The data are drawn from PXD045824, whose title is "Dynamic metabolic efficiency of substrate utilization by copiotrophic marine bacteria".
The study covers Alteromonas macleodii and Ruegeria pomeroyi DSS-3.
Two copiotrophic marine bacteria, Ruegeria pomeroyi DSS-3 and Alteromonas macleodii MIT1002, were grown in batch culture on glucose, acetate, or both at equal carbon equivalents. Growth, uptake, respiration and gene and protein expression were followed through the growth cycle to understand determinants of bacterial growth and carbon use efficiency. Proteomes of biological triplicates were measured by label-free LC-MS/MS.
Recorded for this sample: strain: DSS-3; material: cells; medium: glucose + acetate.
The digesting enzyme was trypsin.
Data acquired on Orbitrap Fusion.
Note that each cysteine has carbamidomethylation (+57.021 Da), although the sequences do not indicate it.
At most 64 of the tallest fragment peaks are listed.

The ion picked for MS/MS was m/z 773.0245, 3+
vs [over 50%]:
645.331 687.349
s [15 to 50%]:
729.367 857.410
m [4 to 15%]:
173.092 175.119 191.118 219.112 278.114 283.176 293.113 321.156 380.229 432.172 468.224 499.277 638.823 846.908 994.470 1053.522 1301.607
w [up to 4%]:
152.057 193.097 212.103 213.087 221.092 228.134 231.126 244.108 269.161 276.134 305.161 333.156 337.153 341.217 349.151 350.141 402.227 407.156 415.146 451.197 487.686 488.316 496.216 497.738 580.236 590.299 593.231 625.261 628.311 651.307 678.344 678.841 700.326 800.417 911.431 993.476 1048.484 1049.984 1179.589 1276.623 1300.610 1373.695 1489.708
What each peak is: 175.119 y1 +R; 231.126 y4 2+ +GQT; 645.331 y6 +PS; 857.410 y8 +PD; 994.470 y9 +H; 497.738 y9 2+; 1179.589 y11 +GK; 590.299 y11 2+; 638.823 y12 2+ +P; 1373.695 y13 +P; 687.349 y13 2+; 846.908 y16 2+ +FGD; 911.431 y17 2+ +E; 1049.984 y20 2+ +GGY; 700.326 y20 3+; 219.112 b2 +FA; 276.134 b3 +G; 333.156 b4 +G; 496.216 b5 +Y; 625.261 b6 +E; 628.311 y6-NH3; 678.344 y13-H2O 2+; 678.841 y13-NH3 2+; 191.118 a2; 305.161 a4; 468.224 a5; 193.097 internal GY-CO; 213.087 internal DP; 221.092 internal GY; 278.114 internal GGY; 283.176 internal PGK; 293.113 internal YE; 349.151 internal AGGY; 380.229 internal PPGK; 407.156 internal GGYE
First choice: FAGGYEFGDPPGKHPDPSGQTR (very high, 99%)
Modifications: none | Chemical formula: C103H145N29O33 | Precursor error: -1.8 ppm | Intensity explained: 74% | Organism: Ruegeria pomeroyi | Measured neutral mass: 2316.052 Da